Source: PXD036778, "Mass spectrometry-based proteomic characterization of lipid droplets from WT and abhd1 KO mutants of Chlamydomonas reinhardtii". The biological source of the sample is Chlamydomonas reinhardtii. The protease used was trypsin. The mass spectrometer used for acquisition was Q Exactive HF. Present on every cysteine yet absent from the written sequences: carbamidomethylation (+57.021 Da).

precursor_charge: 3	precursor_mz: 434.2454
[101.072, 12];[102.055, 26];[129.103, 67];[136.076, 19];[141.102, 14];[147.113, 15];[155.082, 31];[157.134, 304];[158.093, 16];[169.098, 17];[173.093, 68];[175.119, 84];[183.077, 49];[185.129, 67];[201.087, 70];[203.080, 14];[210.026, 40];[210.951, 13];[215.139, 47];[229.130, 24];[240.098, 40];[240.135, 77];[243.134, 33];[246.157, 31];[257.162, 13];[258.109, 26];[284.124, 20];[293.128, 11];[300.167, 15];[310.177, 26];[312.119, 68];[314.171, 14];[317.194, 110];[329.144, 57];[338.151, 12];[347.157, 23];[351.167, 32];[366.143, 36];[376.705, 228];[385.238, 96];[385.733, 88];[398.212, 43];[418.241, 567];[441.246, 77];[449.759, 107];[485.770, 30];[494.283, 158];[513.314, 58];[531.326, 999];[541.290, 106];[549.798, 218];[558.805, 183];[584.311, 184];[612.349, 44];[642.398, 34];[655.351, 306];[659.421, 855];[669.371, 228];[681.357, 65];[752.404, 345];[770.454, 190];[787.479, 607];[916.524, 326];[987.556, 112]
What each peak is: 531.326 [y5] | 659.421 [y6] | 787.479 [y7] | 418.241 [y4] | 916.524 [y8] | 157.134 [a2] | 376.705 [b7-H2O^2] | 549.798 [y10-H2O^2] | 770.454 [y7-NH3] | 558.805 [y10^2] | 494.283 [y9^2] | 987.556 [y9] | 317.194 [y3] | 449.759 [y8-H2O^2] | 385.238 [y7-H2O^2] | 385.733 [y7-NH3^2] | 175.119 [y1] | 201.087 [int. EA] | 173.093 [int. TA] | 185.129 [b2] | 513.314 [y5-H2O] | 329.144 [int. AEQ] | 183.077 [int. EA-H2O] | 215.139 [int. LT] | 240.098 [int. EQ-H2O] | 642.398 [y6-NH3] | 243.134 [int. IE] | 246.157 [y2] | 155.082 [int. TA-H2O] | 485.770 [y9-NH3^2] | 102.055 [imm. E] | 258.109 [int. EQ] | 229.130 [y2-NH3] | 158.093 [y1-NH3] | 300.167 [y3-NH3] | 314.171 [b3] | 257.162 [y5-H2O^2] | 101.072 [imm. Q]
Potential peptides:
1. AIEAEQKLTAAR | 99%
Elemental formula: C55H97N17O19
Calculated monoisotopic mass: 1299.7147 Da
Precursor error: -0.2 ppm
Bond coverage: 10 of 11
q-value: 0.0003
Source protein: ATP synthase subunit b, chloroplastic (atpF, Q8HTL5)
Species: Chlamydomonas reinhardtii
Neutral mass: 1299.714 Da